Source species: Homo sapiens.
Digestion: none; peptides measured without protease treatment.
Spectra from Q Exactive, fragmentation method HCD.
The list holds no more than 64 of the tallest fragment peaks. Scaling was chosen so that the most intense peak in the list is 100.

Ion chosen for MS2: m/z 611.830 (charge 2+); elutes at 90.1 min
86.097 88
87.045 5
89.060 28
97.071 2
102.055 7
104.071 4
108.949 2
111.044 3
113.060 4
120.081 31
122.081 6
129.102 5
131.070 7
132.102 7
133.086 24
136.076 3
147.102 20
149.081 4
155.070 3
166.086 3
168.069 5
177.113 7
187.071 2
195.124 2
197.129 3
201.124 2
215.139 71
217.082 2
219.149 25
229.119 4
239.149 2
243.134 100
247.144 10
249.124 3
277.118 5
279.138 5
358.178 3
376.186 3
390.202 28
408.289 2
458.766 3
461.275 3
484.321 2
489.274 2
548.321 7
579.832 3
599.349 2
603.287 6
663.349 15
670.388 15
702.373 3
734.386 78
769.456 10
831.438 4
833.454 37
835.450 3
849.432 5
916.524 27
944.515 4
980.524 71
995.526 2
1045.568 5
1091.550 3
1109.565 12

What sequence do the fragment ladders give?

Precursor: m/z 611.830; charge: 2+; neutral mass: 1221.645 Da.

y series, read from the C-terminus, beginning at water plus a proton (19.018):
y1 132.102: +113.084 = L/I
y2 279.138: +147.036 = M(+15.99)
y4 548.321: +269.183 = possibly L/I + R
y5 663.349: +115.028 = D
y6 734.386: +71.037 = A
y7 833.454: +99.068 = V
y8 980.524: +147.070 = F
y9 1109.565: +129.041 = E
From the final y ion to the full peptide (MH+): 113.09 = L/I

We read the b series from the N-terminus, starting from a proton (1.007):
b2 243.134: +242.127 = possibly E + L/I, or K + N
b3 390.202: +147.068 = F
b4 489.274: +99.072 = V
b 831.438: +342.164 = possibly R + W
b 944.515: +113.077 = L/I
b 1091.550: +147.035 = M(+15.99)
From: last b ion; to: whole peptide (MH+ - H2O); difference: 113.09 = L/I

Joining the ladders at b 831.438 and y 548.321: 156.10 = R

Peptide matched to the spectrum: IEFVADRLM[Oxidation]L, computed mass 1221.643 Da. These steps cannot tell L from I.

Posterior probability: 99%
Ion assignments:
86.097  immonium L/I
102.055  immonium E
120.081  immonium F
132.102  y1+
187.071  int. AD
215.139  a2+
219.149  int. FV-CO
243.134  b2+
247.144  int. FV
249.124  int. EF-CO
277.118  int. EF
279.138  y2+
358.178  int. EFV-H2O
376.186  int. EFV
390.202  b3+
461.275  a4+
484.321  y4-CH4SO+
489.274  b4+
548.321  y4+
579.832  precursor-CH4SO++
599.349  y5-CH4SO+
663.349  y5+
670.388  y6-CH4SO+
734.386  y6+
769.456  y7-CH4SO+
831.438  b7+
833.454  y7+
916.524  a8+
944.515  b8+
980.524  y8+
1045.568  y9-CH4SO+
1091.550  b9+
1109.565  y9+